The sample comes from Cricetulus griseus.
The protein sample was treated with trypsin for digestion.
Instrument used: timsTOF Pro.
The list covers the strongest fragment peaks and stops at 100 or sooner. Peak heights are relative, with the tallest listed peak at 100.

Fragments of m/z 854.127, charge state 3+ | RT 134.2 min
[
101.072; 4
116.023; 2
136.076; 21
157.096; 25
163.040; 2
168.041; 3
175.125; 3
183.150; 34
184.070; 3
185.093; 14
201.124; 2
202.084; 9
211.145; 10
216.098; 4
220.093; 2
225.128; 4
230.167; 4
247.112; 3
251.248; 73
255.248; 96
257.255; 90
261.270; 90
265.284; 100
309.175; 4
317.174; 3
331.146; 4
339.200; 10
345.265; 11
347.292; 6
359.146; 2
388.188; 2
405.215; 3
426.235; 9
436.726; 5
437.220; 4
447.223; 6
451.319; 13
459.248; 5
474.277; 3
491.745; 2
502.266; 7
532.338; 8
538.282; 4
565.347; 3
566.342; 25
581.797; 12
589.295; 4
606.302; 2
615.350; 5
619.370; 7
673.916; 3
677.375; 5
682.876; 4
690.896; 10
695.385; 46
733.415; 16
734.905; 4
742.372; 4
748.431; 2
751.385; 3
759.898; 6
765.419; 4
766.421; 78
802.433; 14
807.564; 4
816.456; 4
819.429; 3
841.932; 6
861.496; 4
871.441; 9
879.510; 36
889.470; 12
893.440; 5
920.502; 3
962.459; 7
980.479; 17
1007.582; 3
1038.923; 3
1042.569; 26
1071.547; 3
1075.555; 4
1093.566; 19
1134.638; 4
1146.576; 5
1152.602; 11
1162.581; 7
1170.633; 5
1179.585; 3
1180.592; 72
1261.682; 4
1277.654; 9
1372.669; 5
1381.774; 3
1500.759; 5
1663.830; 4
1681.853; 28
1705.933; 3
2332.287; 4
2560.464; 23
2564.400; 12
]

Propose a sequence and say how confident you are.
[TMTpro]-VQSNC[Carbamidomethyl]SLSPIQYLAEDK[TMTpro], firm

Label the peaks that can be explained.
imm(Q) (101.072), imm(Y) (136.076), internal PIQ (339.200), internal IQY (405.215), internal SPIQ (426.235), y1 (451.319), internal PIQY (502.266), b2 (532.338), y2 (566.342), internal PIQYL (615.350), b3 (619.370), y3-H2O (677.375), y9^2 (690.896), y3 (695.385), b4 (733.415), y4 (766.421), y5-H2O (861.496), y5 (879.510), b5 (893.440), b6-H2O (962.459), b6 (980.479), y6 (1042.569), b7-H2O (1075.555), b7 (1093.566), y7-H2O (1152.602), b8-H2O (1162.581), y7 (1170.633), b8 (1180.592), b9 (1277.654), b11-H2O (1500.759), b12-H2O (1663.830), b12 (1681.853)

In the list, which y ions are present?
y1, y2, y3, y4, y5, y6, y7 and y9.